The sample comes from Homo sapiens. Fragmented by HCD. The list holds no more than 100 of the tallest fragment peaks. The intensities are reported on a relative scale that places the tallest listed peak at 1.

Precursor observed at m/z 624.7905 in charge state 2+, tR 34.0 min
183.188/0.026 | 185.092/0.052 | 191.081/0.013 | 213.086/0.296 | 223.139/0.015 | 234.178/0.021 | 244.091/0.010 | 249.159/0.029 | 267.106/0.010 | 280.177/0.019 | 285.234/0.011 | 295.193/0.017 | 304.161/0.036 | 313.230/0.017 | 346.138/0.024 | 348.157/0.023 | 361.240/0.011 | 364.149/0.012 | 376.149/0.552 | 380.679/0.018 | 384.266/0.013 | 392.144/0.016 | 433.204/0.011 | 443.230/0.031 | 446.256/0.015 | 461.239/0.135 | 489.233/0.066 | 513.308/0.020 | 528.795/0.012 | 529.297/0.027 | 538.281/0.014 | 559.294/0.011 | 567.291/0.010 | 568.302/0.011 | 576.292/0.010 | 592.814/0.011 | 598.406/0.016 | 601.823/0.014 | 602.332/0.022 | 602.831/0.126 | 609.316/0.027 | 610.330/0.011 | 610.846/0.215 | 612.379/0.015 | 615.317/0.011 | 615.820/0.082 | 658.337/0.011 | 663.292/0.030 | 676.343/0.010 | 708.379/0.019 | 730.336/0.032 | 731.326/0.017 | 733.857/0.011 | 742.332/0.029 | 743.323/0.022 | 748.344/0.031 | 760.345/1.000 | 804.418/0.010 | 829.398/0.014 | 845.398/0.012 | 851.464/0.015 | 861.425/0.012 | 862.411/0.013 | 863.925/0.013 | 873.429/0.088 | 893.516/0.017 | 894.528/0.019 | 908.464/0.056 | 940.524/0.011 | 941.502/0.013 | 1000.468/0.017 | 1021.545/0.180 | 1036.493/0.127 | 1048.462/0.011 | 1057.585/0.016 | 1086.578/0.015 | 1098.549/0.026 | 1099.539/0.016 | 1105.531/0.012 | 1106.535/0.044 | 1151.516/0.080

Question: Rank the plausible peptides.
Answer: PDYIPTEEER
P(correct): 0.99

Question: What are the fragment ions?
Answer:
mz,ion
185.092,a2
213.086,b2
304.161,y2
348.157,a3
376.149,b3
380.679,y6++
433.204,y3
461.239,a4
489.233,b4
663.292,y5
742.332,y6-H2O
743.323,y6-NH3
760.345,y6
873.429,y7
1036.493,y8
1151.516,y9

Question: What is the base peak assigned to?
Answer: Peak m/z 760.345 -> y6: the last 6 residues (PTEEER), charge 1+.

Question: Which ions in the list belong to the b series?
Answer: b2, b3 and b4.

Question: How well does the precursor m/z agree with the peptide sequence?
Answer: The calculated value is m/z 624.7908, and the resulting error is -0.4 ppm.